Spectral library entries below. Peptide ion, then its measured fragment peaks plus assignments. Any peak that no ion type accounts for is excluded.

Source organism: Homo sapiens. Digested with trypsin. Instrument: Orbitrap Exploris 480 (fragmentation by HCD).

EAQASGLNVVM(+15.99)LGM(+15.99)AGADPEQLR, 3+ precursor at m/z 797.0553
129.065	7	internal AG
175.120	10	y1
183.076	8	b2-H2O
200.103	8	internal AQ
288.204	6	y2
311.134	30	b3-H2O
329.145	10	b3
382.170	10	b4-H2O
416.262	6	y3
642.358	100	y5
757.386	11	y6
771.370	7	b8
828.408	9	y7
852.426	9	b9-H2O
870.437	8	b9
885.442	28	y8
956.491	30	y9
1096.538	14	y11-CH4SO
1103.509	12	y10
1160.540	22	y11
1273.620	7	y12
1356.658	9	y13-CH4SO
Conf.: 0.99

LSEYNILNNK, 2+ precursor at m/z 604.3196
129.102	29	y1-H2O
136.076	33	immonium Y
173.129	52	a2
183.113	57	b2-H2O
189.088	13	internal SE-CO
199.071	14	internal SE-H2O
201.124	35	b2
217.082	15	internal SE
228.135	22	internal NI
244.128	17	y2-NH3
261.157	24	y2
278.114	22	internal YN
312.155	36	b3-H2O
330.169	14	b3
358.171	26	y3-NH3
375.198	75	y3
471.257	16	y4-NH3
488.282	100	y4
601.368	27	y5
607.268	15	b5
715.410	44	y6
878.478	51	y7
1007.514	28	y8
1094.547	43	y9
Conf.: 0.99

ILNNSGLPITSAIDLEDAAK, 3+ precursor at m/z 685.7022
147.115	25	y1
199.181	64	a2
201.126	30	y2-NH3
227.176	30	b2
294.181	25	internal PIT-H2O
312.192	20	internal PIT
404.215	26	y4
599.319	27	b6
646.340	39	y6
695.373	50	b7-NH3
712.397	74	b7
761.362	100	y7
874.445	84	y8
945.484	24	y9
1032.520	39	y10
1133.573	50	y11
Conf.: 0.99